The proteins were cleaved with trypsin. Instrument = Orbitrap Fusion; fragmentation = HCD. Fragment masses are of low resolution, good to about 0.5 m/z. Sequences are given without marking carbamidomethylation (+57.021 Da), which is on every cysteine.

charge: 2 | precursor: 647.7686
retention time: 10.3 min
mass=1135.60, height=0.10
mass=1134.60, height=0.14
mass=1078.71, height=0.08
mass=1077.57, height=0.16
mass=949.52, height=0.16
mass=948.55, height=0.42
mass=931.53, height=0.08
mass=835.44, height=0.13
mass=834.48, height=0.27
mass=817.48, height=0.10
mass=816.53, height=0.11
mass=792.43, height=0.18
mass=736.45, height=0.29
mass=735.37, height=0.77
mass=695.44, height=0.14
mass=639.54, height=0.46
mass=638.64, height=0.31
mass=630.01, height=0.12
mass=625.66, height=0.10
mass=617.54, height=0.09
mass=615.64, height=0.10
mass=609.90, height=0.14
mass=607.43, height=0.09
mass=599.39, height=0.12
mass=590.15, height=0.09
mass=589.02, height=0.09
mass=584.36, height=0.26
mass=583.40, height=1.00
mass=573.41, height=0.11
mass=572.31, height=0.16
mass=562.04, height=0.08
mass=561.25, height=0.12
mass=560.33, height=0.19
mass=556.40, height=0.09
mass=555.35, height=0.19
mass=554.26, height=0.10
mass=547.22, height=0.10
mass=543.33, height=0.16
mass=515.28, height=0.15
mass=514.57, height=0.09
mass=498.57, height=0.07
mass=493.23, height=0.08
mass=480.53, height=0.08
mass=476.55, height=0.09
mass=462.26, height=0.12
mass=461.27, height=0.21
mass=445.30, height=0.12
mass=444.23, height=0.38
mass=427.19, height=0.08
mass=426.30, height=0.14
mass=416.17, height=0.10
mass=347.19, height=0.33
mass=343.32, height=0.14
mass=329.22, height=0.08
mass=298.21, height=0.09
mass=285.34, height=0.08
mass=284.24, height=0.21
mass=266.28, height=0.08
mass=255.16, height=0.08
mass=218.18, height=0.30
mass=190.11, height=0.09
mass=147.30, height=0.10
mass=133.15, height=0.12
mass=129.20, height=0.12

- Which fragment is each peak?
  147.30 (y1 +K), 284.24 (y2 +H), 572.31 (y4 +QC), 735.37 (y5 +Y), 834.48 (y6 +V), 948.55 (y7 +N), 1077.57 (y8 +E), 1134.60 (y9 +G), 218.18 (b2 +CG), 347.19 (b3 +E), 461.27 (b4 +N), 560.33 (b5 +V), 129.20 (y1-H2O), 266.28 (y2-H2O), 426.30 (y3-H2O), 554.26 (y4-H2O), 555.35 (y4-NH3), 931.53 (y7-NH3), 329.22 (b3-H2O), 543.33 (b5-NH3), 133.15 (a1), 190.11 (a2), 444.23 (y3 or b4-NH3), 638.64 (prec-H2O²⁺), 556.40 (y4-NH3 isotope), 736.45 (y5 isotope), 835.44 (y6 isotope), 949.52 (y7 isotope), 1078.71 (y8 isotope), 1135.60 (y9 isotope)

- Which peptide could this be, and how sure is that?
  CGENVYQCHK 99%